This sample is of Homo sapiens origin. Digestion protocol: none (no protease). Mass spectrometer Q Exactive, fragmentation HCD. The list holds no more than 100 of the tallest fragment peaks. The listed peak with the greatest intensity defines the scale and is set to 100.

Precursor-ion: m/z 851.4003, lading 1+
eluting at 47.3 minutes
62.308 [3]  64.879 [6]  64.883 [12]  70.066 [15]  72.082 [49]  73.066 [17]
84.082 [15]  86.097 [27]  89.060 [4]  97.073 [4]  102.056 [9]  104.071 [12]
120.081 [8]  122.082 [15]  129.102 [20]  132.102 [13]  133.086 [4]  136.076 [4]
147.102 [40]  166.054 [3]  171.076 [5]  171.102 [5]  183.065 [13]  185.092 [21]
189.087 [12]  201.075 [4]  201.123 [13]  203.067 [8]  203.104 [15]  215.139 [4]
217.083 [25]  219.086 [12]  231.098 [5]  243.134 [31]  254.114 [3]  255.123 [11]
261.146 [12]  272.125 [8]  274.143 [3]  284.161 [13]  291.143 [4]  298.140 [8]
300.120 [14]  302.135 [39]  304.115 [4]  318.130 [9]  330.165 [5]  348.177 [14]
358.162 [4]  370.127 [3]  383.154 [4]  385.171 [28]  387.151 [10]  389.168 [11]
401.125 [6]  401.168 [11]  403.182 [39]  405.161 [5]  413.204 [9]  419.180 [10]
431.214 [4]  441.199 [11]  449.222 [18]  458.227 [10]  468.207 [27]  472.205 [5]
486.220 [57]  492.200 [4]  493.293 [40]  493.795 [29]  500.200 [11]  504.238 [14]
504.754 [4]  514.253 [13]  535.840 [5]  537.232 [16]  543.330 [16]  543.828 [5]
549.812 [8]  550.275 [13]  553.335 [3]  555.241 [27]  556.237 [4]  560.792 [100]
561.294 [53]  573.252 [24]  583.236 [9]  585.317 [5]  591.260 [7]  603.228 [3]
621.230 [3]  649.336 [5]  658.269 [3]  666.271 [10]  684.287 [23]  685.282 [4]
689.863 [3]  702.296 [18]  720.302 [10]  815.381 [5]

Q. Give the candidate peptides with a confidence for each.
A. SDVTTSEL (firm)

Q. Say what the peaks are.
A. 72.082 (immonium V); 86.097 (immonium L/I); 102.056 (immonium E); 132.102 (y1); 203.067 (b2); 243.134 (y2-H2O); 261.146 (y2); 274.143 (a3); 300.120 (internal TSE-H2O); 302.135 (b3); 318.130 (internal TSE); 330.165 (y3-H2O); 348.177 (y3); 385.171 (b4-H2O); 403.182 (b4); 419.180 (internal TTSE); 431.214 (y4-H2O); 449.222 (y4); 486.220 (b5-H2O); 504.238 (b5); 550.275 (y5); 573.252 (b6-H2O); 591.260 (b6); 649.336 (y6); 702.296 (b7-H2O); 720.302 (b7)

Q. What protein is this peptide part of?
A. Histone-binding protein RBBP7 (RBBP7, Q16576), residues 413 to 420.